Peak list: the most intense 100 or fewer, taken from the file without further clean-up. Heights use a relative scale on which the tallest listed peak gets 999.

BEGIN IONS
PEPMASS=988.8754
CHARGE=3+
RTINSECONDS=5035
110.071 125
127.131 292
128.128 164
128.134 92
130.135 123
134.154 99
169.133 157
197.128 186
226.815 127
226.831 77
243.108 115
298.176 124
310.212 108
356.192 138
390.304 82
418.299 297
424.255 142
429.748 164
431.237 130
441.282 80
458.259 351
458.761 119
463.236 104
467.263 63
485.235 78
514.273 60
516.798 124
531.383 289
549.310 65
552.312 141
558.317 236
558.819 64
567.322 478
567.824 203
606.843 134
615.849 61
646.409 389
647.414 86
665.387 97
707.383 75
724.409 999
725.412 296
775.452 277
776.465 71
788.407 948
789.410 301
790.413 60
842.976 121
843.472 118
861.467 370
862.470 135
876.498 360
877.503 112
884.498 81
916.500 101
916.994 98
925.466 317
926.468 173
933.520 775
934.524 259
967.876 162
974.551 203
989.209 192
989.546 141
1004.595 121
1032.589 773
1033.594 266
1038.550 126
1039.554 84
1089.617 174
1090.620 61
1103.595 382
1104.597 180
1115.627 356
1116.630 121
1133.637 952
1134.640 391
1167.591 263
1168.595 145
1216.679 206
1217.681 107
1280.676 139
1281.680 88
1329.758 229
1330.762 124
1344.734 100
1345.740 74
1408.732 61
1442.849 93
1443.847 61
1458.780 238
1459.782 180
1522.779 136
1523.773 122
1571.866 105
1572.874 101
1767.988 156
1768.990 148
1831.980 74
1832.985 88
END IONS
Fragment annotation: 431.24 (y3) | 788.41 (y6) | 925.47 (y7) | 463.24 (y7++) | 1038.55 (y8) | 1167.59 (y9) | 1280.68 (y10) | 1408.73 (y11) | 1522.78 (y12) | 1831.98 (y15) | 916.50 (y15++) | 418.30 (b1) | 531.38 (b2) | 646.41 (b3) | 775.45 (b4) | 876.50 (b5) | 933.52 (b6) | 1032.59 (b7) | 1133.64 (b8) | 1329.76 (b10) | 1442.85 (b11) | 514.27 (y4-CH4SO) | 724.41 (y6-CH4SO) | 861.47 (y7-CH4SO) | 974.55 (y8-CH4SO) | 1103.60 (y9-CH4SO) | 1216.68 (y10-CH4SO) | 1344.73 (y11-CH4SO) | 1458.78 (y12-CH4SO) | 1571.87 (y13-CH4SO) | 1767.99 (y15-CH4SO) | 884.50 (y15-CH4SO++) | 1115.63 (b8-H2O) | 390.30 (a1) | 1004.60 (a7) | 169.13 (int(PV-CO)) | 197.13 (int(PV)) | 243.11 (int(NQ)) | 298.18 (int(VTP)) | 310.21 (int(PVI)) | 356.19 (int(INQ)) | 424.26 (int(PVIN)) | 485.24 (int(NQIE)) | 552.31 (int(PVINQ)) | 110.07 (imm(H)) | 127.13 (reporter ion) | 128.13 (reporter ion) | 128.13 (reporter ion) | 130.14 (reporter ion) | 134.15 (reporter ion) | 647.41 (b3 isotope) | 725.41 (y6-CH4SO isotope) | 789.41 (y6 isotope) | 790.41 (y6 2nd isotope) | 862.47 (y7-CH4SO isotope) | 877.50 (b5 isotope) | 916.99 (y15++ isotope) | 926.47 (y7 isotope) | 934.52 (b6 isotope) | 1033.59 (b7 isotope) | 1039.55 (y8 isotope) | 1104.60 (y9-CH4SO isotope) | 1116.63 (b8-H2O isotope) | 1134.64 (b8 isotope) | 1168.60 (y9 isotope) | 1217.68 (y10-CH4SO isotope) | 1281.68 (y10 isotope) | 1330.76 (b10 isotope) | 1345.74 (y11-CH4SO isotope) | 1443.85 (b11 isotope) | 1459.78 (y12-CH4SO isotope) | 1523.77 (y12 isotope) | 1572.87 (y13-CH4SO isotope) | 1768.99 (y15-CH4SO isotope) | 1832.99 (y15 isotope)
Peptide matches:
#1 [TMTpro]-LIDETGVTPVINQIELHPLM[Oxidation]QQR, 0.99
Theoretical neutral mass: 2963.6075 Da; Error: -1.0 ppm; Backbone bonds with an ion: 17 of 22; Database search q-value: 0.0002; Measured neutral mass: 2963.604 Da

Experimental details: Digestion was done with trypsin. The instrument in this experiment was Orbitrap Fusion Lumos.